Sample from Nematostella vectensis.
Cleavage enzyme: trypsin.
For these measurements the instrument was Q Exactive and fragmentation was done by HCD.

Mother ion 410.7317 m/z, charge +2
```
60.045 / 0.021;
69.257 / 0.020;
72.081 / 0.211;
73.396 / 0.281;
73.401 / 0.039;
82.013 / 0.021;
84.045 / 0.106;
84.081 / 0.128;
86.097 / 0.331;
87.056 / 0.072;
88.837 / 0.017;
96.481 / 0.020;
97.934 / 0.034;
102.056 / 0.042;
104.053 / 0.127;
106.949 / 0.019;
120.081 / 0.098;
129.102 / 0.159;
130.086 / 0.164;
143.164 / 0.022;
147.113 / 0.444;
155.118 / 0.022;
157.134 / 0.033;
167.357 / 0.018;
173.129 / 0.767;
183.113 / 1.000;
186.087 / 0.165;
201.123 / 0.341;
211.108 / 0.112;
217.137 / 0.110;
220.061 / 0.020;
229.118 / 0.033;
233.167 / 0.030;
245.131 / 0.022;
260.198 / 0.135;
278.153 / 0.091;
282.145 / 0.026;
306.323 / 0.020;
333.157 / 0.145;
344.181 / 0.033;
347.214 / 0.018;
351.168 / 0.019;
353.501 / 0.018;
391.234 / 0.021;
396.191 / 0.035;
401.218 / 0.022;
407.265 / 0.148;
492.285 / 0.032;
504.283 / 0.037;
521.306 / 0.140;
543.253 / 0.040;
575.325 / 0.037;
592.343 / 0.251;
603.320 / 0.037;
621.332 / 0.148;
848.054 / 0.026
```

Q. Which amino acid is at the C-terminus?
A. Residue: lysine (K).

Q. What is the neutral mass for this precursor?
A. The value is 819.449 Da, the product of (m/z − 1.00728) and 2.

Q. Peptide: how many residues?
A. It contains 7 residues.

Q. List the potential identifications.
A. EVANFLK
Estimated probability: 99%
Also possible: none

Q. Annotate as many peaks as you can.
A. imm(V) = 72.081, imm(E-H2O) = 84.045, imm(K-NH3) = 84.081, imm(L/I) = 86.097, imm(N) = 87.056, a1 = 102.056, imm(F) = 120.081, y1-H2O = 129.102, y1-NH3 = 130.086, y1 = 147.113, int. AN = 186.087, a2 = 201.123, b2-H2O = 211.108, b2 = 229.118, y2 = 260.198, b3-H2O = 282.145, int. ANF = 333.157, b4-H2O = 396.191, y3 = 407.265, y4-NH3 = 504.283, y4 = 521.306, b5-H2O = 543.253, y5-NH3 = 575.325, y5 = 592.343

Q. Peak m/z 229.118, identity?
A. m/z 229.118 is b2: the first 2 residues (EV), charge 1+.